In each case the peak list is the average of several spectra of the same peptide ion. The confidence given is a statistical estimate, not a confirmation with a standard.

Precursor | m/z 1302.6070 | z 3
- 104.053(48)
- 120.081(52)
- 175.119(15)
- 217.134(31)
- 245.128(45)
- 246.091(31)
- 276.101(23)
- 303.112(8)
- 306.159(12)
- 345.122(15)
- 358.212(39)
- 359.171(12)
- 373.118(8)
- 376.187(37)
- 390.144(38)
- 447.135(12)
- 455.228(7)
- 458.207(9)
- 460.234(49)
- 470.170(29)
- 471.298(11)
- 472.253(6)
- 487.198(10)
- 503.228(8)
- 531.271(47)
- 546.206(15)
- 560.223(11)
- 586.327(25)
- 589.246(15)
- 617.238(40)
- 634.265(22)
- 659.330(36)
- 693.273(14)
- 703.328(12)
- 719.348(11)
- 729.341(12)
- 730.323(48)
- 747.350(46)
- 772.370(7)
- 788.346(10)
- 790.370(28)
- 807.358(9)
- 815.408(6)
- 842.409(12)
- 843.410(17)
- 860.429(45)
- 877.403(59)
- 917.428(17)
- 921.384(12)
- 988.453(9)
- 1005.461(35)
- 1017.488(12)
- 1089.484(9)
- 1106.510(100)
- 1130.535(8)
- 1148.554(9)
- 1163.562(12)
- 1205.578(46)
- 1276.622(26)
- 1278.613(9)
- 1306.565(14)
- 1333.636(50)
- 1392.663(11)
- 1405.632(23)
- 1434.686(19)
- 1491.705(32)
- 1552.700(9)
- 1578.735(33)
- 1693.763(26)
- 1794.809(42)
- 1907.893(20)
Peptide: SGMNPFLLDSEDVFIDLLTDSGTGAVTQSMQAAMMRG
Confidence in the match: fairly confident
Modified residues: none; Molecular formula: C165H265N43O58S4; Calculated monoisotopic mass: 3904.7991 Da; Backbone bonds with an ion: 9 of 36; Protein: Tryptophanase (tnaA, P0A853); Position in protein: 34-70
Matched peaks:
276.101 → b(3)
390.144 → b(4)
487.198 → b(5)
634.265 → b(6)
747.350 → b(7)
860.429 → b(8)
1306.565 → b(12)
1405.632 → b(13)
1552.700 → b(14)
373.118 → b(4)-NH3
470.170 → b(5)-NH3
617.238 → b(6)-NH3
729.341 → b(7)-H2O
730.323 → b(7)-NH3
843.410 → b(8)-NH3
719.348 → a(7)
303.112 → internal-GMN
358.212 → internal-PFL
359.171 → internal-NPF
376.187 → internal-FID
447.135 → internal-DSED
471.298 → internal-PFLL
472.253 → internal-NPFL
586.327 → internal-PFLLD
104.053 → imm(M)
120.081 → imm(F)

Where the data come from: In terms of species, the sample is from Escherichia coli. The technique used to fragment the peptides was HCD.